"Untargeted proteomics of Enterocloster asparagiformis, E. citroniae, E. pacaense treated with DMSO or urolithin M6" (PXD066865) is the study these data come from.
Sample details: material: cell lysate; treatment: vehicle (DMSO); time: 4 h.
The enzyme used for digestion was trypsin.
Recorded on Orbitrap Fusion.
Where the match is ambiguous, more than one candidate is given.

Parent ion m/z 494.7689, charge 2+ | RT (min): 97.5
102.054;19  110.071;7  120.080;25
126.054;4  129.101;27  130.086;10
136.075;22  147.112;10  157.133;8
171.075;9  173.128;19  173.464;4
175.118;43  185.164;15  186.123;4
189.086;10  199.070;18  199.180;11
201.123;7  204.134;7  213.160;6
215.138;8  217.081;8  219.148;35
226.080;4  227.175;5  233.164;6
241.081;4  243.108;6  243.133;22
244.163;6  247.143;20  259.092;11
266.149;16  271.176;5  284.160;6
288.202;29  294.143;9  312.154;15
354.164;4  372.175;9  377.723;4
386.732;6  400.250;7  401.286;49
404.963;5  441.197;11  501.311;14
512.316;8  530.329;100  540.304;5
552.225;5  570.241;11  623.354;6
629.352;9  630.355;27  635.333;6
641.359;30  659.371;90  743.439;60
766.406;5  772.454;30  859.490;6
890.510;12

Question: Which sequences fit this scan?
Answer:
1. ESLEELIR (90%)
2. ESLEELLR (10%)
I/L variants: identical fragment masses.

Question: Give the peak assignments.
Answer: {"a_1": 102.054, "int. SL-CO": 173.128, "y_1": 175.118, "a_2": 189.086, "b_2-H2O": 199.070, "int. LI-CO": 199.180, "int. SL": 201.123, "int. LE-CO": 215.138, "b_2": 217.081, "int. LI": 227.175, "int. EE-H2O": 241.081, "int. LE": 243.133, "int. EE": 259.092, "y_2-NH3": 271.176, "y_2": 288.202, "b_3-H2O": 312.154, "int. LEE-H2O": 354.164, "int. LEE": 372.175, "y_6-H2O++": 377.723, "y_6++": 386.732, "y_3": 401.286, "b_4-H2O": 441.197, "y_4-H2O": 512.316, "y_4": 530.329, "b_5-H2O": 570.241, "y_5-H2O": 641.359, "y_5": 659.371, "y_6": 772.454, "y_7": 859.490}

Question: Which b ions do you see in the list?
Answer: b2.

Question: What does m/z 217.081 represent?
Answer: Peak m/z 217.081 -> b_2: the first 2 residues (ES), charge 1+.

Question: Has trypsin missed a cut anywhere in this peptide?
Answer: There are none.